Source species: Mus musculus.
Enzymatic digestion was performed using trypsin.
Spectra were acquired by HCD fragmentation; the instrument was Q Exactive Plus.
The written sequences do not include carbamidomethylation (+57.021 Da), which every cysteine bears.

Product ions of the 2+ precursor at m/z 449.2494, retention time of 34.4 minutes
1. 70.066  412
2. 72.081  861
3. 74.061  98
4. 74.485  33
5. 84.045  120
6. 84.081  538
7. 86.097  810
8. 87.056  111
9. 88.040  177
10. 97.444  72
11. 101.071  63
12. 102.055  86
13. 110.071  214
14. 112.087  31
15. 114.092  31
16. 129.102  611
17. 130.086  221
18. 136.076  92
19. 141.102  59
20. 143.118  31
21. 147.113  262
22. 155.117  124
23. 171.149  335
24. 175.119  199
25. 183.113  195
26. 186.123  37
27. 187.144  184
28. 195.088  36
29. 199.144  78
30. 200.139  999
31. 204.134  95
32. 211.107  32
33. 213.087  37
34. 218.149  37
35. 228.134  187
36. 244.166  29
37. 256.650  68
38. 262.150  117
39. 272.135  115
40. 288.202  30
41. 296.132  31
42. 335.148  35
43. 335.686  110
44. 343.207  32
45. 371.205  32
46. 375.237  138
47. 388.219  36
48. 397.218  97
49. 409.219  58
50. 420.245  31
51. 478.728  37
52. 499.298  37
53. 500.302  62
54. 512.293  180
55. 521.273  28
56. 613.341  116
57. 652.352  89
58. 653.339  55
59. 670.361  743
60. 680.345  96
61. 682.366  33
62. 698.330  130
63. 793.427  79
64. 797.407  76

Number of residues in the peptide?
Its length is 8 residues.

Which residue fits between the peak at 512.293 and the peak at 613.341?
The two peaks differ by 101.048; this matches threonine (T), residue mass 101.048.

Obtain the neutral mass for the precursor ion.
From (m/z − 1.00728) × 2 we get 896.484 Da.

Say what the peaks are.
y1+ = 175.119; y2+ = 262.150; y3+ = 375.237; y4+ = 512.293; y4++ = 256.650; y5+ = 613.341; y6+ = 670.361; y6++ = 335.686; b2+ = 228.134; y6-H2O+ = 652.352; y6-NH3+ = 653.339; b2-NH3+ = 211.107; a1+ = 87.056; a2+ = 200.139; internal LGTH = 409.219; imm(T) = 74.061; imm(L/I) = 86.097; imm(H) = 110.071; imm(R-NH3) = 112.087

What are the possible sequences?
NLGTHLSR
Probability: 99%
Competing matches: -

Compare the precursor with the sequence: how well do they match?
Using the theoretical m/z of 449.2487, one obtains an error of +1.6 ppm.

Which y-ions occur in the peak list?
y1, y2, y3, y4, y5 and y6.

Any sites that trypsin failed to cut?
None were missed.